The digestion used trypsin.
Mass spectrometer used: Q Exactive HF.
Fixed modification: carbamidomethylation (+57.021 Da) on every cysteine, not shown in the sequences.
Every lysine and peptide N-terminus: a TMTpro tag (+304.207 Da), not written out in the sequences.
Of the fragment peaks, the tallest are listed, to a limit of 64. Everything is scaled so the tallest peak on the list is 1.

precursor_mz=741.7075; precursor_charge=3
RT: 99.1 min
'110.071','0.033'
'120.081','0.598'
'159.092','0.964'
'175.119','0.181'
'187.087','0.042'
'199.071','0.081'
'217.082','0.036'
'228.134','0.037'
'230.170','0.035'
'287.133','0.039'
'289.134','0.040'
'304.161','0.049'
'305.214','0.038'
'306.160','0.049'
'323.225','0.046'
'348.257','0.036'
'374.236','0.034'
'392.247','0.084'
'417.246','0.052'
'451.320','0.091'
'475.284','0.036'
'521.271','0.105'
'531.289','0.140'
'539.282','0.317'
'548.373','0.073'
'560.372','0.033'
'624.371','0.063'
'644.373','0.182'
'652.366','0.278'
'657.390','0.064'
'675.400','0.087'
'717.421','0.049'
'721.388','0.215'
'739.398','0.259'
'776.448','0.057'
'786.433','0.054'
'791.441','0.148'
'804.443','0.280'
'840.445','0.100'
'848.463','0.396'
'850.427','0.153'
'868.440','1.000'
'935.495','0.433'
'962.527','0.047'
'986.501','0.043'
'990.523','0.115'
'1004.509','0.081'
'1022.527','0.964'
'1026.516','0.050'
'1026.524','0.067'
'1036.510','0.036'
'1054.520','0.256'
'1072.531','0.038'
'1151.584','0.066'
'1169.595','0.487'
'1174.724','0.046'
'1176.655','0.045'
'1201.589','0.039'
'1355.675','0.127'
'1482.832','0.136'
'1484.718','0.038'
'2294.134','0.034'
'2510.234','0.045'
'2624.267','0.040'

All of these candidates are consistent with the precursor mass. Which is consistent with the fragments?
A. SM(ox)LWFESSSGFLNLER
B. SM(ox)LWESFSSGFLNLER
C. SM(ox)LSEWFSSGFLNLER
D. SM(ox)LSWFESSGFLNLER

C; SM(ox)LSEWFSSGFLNLER. b and y ions matched: 13 for A, 15 for B, 19 for C and 17 for D.

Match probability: 0.99
Fragment ions: 120.081 [imm. F], 159.092 [imm. W], 175.119 [y1], 199.071 [internal SE-H2O], 217.082 [internal SE], 228.134 [internal LN], 287.133 [y2-NH3], 304.161 [y2], 305.214 [whole tag], 392.247 [b1], 417.246 [y3], 475.284 [b2-CH4SO], 521.271 [b2-H2O], 531.289 [y4], 539.282 [b2], 624.371 [a3], 644.373 [y5], 652.366 [b3], 675.400 [b4-CH4SO], 721.388 [b4-H2O], 739.398 [b4], 791.441 [y6], 804.443 [b5-CH4SO], 840.445 [a5], 848.463 [y7], 850.427 [b5-H2O], 868.440 [b5], 935.495 [y8], 990.523 [b6-CH4SO], 1004.509 [y9-H2O], 1022.527 [y9], 1026.524 [a6], 1036.510 [b6-H2O], 1054.520 [b6], 1151.584 [y10-H2O], 1169.595 [y10], 1201.589 [b7], 1355.675 [y11], 1484.718 [y12]